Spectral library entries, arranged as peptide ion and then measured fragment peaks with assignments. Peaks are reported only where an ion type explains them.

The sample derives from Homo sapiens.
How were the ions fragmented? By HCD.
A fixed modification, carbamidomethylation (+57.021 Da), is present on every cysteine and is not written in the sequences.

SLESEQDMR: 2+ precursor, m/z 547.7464
173.129 100.0 <a2>
894.364 66.4 <y7>
765.321 49.6 <y6>
306.160 36.5 <y2>
201.124 31.4 <b2>
876.351 16.8 <y7-H2O>
175.120 13.7 <y1>
678.291 9.6 <y5>
421.187 8.0 <y3>
199.072 3.9 <int(ES-H2O)>
243.135 3.8 <int(LE)>
330.166 3.3 <b3>
532.219 2.9 <y4-NH3>
215.140 2.7 <int(LE-CO)>
660.278 2.7 <y5-H2O>
217.083 2.5 <int(ES)>
158.093 2.3 <y1-NH3>
189.087 1.4 <int(ES-CO)>
244.092 1.2 <int(QD)>
How sure: almost certain

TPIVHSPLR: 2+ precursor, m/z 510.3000
609.347 100.0 <y5>
708.415 62.5 <y6>
459.780 51.2 <y8++>
472.287 47.5 <y4>
312.192 37.2 <b3>
821.501 34.0 <y7>
411.256 22.8 <b4>
199.108 22.1 <b2>
501.797 19.1 <precursor-H2O++ isotope>
175.119 18.7 <y1>
171.113 18.6 <a2>
501.299 18.2 <precursor-H2O++>
305.177 17.5 <y5++>
211.144 17.1 <int(PI)>
354.711 15.6 <y6++>
183.149 13.4 <int(PI-CO)>
294.182 12.4 <b3-H2O>
385.255 11.3 <y3>
110.071 11.0 <Imm-H>
591.331 7.1 <y5-H2O>
345.704 6.8 <y6-H2O++>
310.211 5.7 <int(PIV)>
548.318 3.8 <b5>
383.263 3.7 <a4>
296.171 3.4 <y5-H2O++>
450.776 3.3 <y8-H2O++>
455.263 3.1 <y4-NH3>
520.326 3.0 <a5>
237.136 3.0 <int(VH)>
368.230 2.9 <y3-NH3>
How sure: highly likely

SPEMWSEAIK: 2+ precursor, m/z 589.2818
157.097 100.0 <a2>
185.092 93.3 <b2>
864.428 92.3 <y7>
733.388 91.8 <y6>
314.135 80.9 <b3>
993.471 80.6 <y8>
545.766 67.3 <y9++>
547.309 62.2 <y5>
147.113 54.4 <y1>
227.103 51.4 <int(PE)>
129.103 35.0 <y1-H2O>
130.087 33.2 <y1-NH3>
331.234 28.9 <y3>
199.108 28.7 <int(PE-CO)>
102.055 26.7 <Imm-E>
159.092 26.6 <Imm-W>
288.119 23.9 <int(SEA)>
260.197 23.0 <y2>
296.124 21.6 <b3-H2O>
474.198 18.5 <int(WSEA)>
975.460 15.6 <y8-H2O>
460.277 14.2 <y4>
358.143 13.5 <int(PEM)>
167.082 12.8 <b2-H2O>
445.175 11.0 <b4>
401.203 8.1 <int(SEAI)>
403.162 7.5 <int(WSE)>
286.140 7.2 <a3>
1090.522 6.9 <y9>
318.128 6.3 <int(MW)>
631.251 6.3 <b5>
603.260 6.3 <a5>
217.082 6.1 <int(SE)>
417.180 6.0 <a4>
274.119 5.6 <int(WS)>
427.165 5.1 <b4-H2O>
104.053 5.1 <Imm-M>
358.685 5.1 <y6-NH3++>
How sure: almost certain

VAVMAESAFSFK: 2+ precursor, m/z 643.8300
886.432 100.0 <y8>
171.113 83.4 <b2>
1017.471 76.4 <y9>
270.181 47.8 <b3>
129.102 42.3 <y1-H2O>
143.118 40.3 <a2>
686.350 38.6 <y6>
815.393 35.9 <y7>
147.113 30.3 <y1>
203.121 27.8 <int(VM-CO)>
1116.539 25.0 <y10>
120.081 24.8 <Imm-F>
381.214 24.6 <y3>
130.087 17.8 <y1-NH3>
528.284 17.0 <y4>
599.319 14.5 <y5>
231.117 14.0 <int(VM)>
302.154 8.1 <int(AVM)>
1187.582 7.7 <y11>
373.190 7.2 <int(AVMA)>
294.182 5.9 <y2>
How sure: almost certain

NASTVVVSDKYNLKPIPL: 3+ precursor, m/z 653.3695
229.155 100.0 <y2>
158.093 47.4 <a2>
186.087 35.4 <b2>
743.941 16.3 <y13++ isotope>
743.438 14.2 <y13++>
270.145 12.3 <int(STV-H2O)>
644.373 9.3 <y11++>
693.905 8.9 <y12++>
199.145 7.5 <int(VV)>
887.012 7.5 <y16++>
201.124 7.3 <int(TV)>
356.157 7.2 <b4-H2O>
171.149 6.9 <int(VV-CO)>
288.154 6.6 <int(STV)>
387.224 6.0 <int(STVV)>
169.060 6.0 <b2-NH3>
567.383 5.4 <y5>
792.976 5.2 <y14++>
957.585 5.1 <y8>
339.239 5.0 <int(LKP)>
173.128 4.9 <int(TV-CO)>
439.290 4.7 <y4>
455.223 4.6 <b5-H2O>
136.076 4.6 <Imm-Y>
211.144 4.2 <y2-H2O>
273.119 4.0 <b3>
How sure: almost certain